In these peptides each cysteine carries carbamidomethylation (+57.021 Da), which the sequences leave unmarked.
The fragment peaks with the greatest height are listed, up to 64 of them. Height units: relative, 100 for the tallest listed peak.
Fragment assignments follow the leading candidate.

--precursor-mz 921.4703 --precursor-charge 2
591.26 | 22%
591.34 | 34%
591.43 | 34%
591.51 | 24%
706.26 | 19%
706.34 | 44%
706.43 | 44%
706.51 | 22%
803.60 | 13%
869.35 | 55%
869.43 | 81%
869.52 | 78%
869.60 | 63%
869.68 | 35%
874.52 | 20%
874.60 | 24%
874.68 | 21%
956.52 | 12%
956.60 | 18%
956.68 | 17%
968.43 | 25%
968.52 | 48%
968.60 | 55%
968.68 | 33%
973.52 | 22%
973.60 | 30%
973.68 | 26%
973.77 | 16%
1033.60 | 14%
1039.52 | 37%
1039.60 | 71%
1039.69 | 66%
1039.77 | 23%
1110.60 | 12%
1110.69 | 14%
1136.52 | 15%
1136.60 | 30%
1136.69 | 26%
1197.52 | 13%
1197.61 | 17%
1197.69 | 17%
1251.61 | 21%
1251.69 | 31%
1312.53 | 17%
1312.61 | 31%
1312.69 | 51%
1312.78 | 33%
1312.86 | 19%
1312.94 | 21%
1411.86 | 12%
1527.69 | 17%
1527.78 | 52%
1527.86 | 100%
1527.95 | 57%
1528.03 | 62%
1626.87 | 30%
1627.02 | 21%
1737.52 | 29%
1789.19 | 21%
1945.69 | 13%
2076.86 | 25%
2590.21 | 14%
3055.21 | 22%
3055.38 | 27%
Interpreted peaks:
y(5)+	591.34
y(6)+ +D	706.34
y(7)+ +Y	869.43
y(8)+ +V	968.60
y(9)+ +A	1039.60
y(10)+ +A	1110.69
y(11)+ +S	1197.61
y(12)+ +D	1312.69
y(13)+ +V	1411.86
b(8)+	803.60
b(9)+ +A	874.60
b(10)+ +V	973.60
b(11)+ +Y	1136.60
b(12)+ +D	1251.69
Rank 1: FGILVDSAAVYDPAEFK
ID confidence: high
Could also be: n/a
PTMs: none
Elemental formula: C87H128N18O26
Calculated monoisotopic mass: 1840.9247 Da
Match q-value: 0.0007

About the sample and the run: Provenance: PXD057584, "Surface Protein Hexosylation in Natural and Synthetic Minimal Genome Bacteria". Organisms in this study: Mycoplasmoides genitalium G37 and Mycoplasma mycoides subsp. capri str. GM12. Sample details: strain: JCVI-Syn3A; material: membrane-enriched cell fraction; genotype: synthetic minimal genome; medium: SP4 medium with 3 mg/mL maltose; time: stationary phase; extract: trypsin/Lys-C digest, C18 cleanup. Digested with trypsin. Instrument | LTQ Orbitrap Velos Pro. Fragment tolerance: 0.5 m/z.